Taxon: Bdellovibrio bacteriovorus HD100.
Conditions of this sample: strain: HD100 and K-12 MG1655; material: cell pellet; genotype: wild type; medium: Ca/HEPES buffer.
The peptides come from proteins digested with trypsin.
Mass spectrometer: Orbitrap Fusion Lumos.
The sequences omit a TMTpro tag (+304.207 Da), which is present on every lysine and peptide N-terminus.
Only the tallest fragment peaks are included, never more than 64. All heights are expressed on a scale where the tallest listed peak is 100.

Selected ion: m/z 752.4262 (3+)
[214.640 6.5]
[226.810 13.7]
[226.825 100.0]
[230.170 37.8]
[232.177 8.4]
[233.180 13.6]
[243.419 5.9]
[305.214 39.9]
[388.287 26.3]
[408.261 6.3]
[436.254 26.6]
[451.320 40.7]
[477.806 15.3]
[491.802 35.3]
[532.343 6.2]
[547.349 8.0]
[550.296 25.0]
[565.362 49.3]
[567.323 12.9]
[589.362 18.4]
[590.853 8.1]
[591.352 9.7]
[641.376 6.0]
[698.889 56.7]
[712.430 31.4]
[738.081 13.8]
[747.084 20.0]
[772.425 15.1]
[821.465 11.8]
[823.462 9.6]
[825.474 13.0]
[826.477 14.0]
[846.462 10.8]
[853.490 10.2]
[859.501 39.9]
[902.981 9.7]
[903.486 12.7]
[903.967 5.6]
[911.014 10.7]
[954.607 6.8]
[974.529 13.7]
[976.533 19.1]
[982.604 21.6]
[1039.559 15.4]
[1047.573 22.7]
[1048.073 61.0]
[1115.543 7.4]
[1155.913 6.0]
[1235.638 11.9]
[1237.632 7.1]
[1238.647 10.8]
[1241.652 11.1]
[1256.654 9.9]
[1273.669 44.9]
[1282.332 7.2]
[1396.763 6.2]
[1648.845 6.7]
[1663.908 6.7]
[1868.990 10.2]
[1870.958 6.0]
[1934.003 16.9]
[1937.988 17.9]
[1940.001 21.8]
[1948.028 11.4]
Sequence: MNKPTTDFFNK (99%)
Molecular formula: C84[13C]21H166N18[15N]6O27S; Precursor mass error: -1.5 ppm; Matched intensity: 45%; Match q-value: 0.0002; Protein's organism: Bdellovibrio bacteriovorus
Fragment matches:
[214.640 6.5] "n/a"
[226.810 13.7] "n/a"
[226.825 100.0] "n/a"
[230.170 37.8] "n/a"
[232.177 8.4] "n/a"
[233.180 13.6] "n/a"
[243.419 5.9] "n/a"
[305.214 39.9] "tag ion"
[388.287 26.3] "n/a"
[408.261 6.3] "a1"
[436.254 26.6] "b1"
[451.320 40.7] "y1"
[477.806 15.3] "n/a"
[491.802 35.3] "b3^2"
[532.343 6.2] "n/a"
[547.349 8.0] "y2-H2O"
[550.296 25.0] "b2"
[565.362 49.3] "y2"
[567.323 12.9] "n/a"
[589.362 18.4] "n/a"
[590.853 8.1] "b5^2"
[591.352 9.7] "b5^2+i"
[641.376 6.0] "b6^2"
[698.889 56.7] "b7^2"
[712.430 31.4] "y3"
[738.081 13.8] "n/a"
[747.084 20.0] "n/a"
[772.425 15.1] "b8^2"
[821.465 11.8] "n/a"
[823.462 9.6] "n/a"
[825.474 13.0] "n/a"
[826.477 14.0] "n/a"
[846.462 10.8] "n/a"
[853.490 10.2] "y9^2"
[859.501 39.9] "y4"
[902.981 9.7] "b10^2"
[903.486 12.7] "b10^2+i"
[903.967 5.6] "n/a"
[911.014 10.7] "n/a"
[954.607 6.8] "a3"
[974.529 13.7] "y5"
[976.533 19.1] "n/a"
[982.604 21.6] "b3"
[1039.559 15.4] "n/a"
[1047.573 22.7] "n/a"
[1048.073 61.0] "n/a"
[1115.543 7.4] "n/a"
[1155.913 6.0] "n/a"
[1235.638 11.9] "n/a"
[1237.632 7.1] "n/a"
[1238.647 10.8] "n/a"
[1241.652 11.1] "n/a"
[1256.654 9.9] "y8-NH3"
[1273.669 44.9] "y8"
[1282.332 7.2] "n/a"
[1396.763 6.2] "b7"
[1648.845 6.7] "n/a"
[1663.908 6.7] "n/a"
[1868.990 10.2] "n/a"
[1870.958 6.0] "n/a"
[1934.003 16.9] "n/a"
[1937.988 17.9] "n/a"
[1940.001 21.8] "n/a"
[1948.028 11.4] "n/a"